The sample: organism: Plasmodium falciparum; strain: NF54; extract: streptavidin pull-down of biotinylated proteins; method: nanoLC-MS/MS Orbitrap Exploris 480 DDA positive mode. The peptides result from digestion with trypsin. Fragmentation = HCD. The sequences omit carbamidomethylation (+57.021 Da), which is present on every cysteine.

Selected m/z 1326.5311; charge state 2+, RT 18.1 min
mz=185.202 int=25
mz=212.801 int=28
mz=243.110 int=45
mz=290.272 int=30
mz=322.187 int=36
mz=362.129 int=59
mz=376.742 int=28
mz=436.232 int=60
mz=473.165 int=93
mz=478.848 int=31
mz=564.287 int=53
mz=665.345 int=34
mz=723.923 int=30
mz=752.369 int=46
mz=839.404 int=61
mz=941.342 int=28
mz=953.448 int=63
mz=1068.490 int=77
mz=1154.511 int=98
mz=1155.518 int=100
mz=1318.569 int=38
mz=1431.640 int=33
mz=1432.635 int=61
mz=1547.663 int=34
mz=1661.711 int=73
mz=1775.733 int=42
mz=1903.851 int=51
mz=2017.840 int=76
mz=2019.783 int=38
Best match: DDNQYNQNNDNYSNNSSTQNFR
ID confidence: 0.90
Not ruled out: none close
Modified residues: none; Precursor mass error: -1.1 ppm; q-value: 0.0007; Measured neutral mass: 2651.048 Da
Matched peaks:
1155.52: y10 13C
1154.51: y10
473.17: b4
953.45: y8
839.40: y7
436.23: y3
564.29: y4
752.37: y6
322.19: y2
665.35: y5
1431.64: y12